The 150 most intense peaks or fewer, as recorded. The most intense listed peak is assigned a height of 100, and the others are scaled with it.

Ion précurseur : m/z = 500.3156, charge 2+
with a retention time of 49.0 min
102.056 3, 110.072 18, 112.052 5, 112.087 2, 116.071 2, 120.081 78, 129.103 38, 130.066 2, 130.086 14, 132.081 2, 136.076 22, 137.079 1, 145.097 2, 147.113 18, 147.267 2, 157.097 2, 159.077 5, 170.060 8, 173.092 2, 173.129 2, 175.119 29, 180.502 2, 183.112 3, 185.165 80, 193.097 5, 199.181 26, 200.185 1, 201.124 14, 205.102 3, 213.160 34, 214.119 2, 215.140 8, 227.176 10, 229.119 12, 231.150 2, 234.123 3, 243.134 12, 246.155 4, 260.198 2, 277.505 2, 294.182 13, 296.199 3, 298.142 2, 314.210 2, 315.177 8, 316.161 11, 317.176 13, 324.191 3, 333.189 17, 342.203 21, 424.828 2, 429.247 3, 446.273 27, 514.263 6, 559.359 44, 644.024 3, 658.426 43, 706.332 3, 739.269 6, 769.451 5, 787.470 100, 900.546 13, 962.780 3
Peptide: VLEVLLSAR [secure, 99%]
Modified residues: none | Molecular formula: C45H82N12O13 | Theoretical neutral mass: 998.6124 Da | Mass error: +4.2 ppm | Bonds covered: 8 of 8 | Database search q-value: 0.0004
Fragment annotation: imm(E) at 102.056, imm(R-17) at 112.087, internal SA at 159.077, internal LS-28 at 173.129, y1 at 175.119, internal LS-18 at 183.112, a2 at 185.165, internal LL-28 at 199.181, internal LL-28 isotope at 200.185, internal LS at 201.124, b2 at 213.160, internal LE-28 at 215.140, internal LL at 227.176, internal EV at 229.119, internal LE at 243.134, y2 at 246.155, a3 at 314.210, y3-18 at 315.177, y3-17 at 316.161, b3-18 at 324.191, y3 at 333.189, b3 at 342.203, y4-17 at 429.247, y4 at 446.273, y5 at 559.359, y6 at 658.426, y7-18 at 769.451, y7 at 787.470, y8 at 900.546

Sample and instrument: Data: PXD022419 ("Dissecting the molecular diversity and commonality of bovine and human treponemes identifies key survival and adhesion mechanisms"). Recorded for this sample: organism: Treponema pedis; material: cell pellet. Cleavage enzyme: trypsin. Mass spectrometer: Q Exactive.